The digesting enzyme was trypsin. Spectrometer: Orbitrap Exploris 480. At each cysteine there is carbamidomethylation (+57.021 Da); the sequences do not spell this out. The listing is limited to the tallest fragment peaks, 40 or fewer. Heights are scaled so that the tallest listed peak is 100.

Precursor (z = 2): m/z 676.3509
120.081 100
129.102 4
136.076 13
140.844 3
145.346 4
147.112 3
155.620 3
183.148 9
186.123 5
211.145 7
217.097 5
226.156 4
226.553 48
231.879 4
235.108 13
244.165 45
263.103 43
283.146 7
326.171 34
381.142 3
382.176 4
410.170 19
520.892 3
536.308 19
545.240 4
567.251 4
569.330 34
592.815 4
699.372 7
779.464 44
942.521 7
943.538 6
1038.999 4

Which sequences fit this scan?
FDFYPLPLDPK
Est. probability: 99%

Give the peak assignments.
immonium F: 120.08
y_1-H2O: 129.10
immonium Y: 136.08
y_1: 147.11
int. PL-CO: 183.15
int. PL: 211.15
y_2-H2O: 226.16
a_2: 235.11
y_2: 244.17
b_2: 263.10
int. PLD: 326.17
a_3: 382.18
b_3: 410.17
int. PLPLD: 536.31
y_5: 569.33
y_7: 779.46
y_8: 942.52

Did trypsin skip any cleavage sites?
Count: 0.

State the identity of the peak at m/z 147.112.
You are looking at y_1 at m/z 147.112, which corresponds to the last residue (K), charge 1+.

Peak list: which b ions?
b2 and b3.

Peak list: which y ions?
y1, y2, y5, y7 and y8.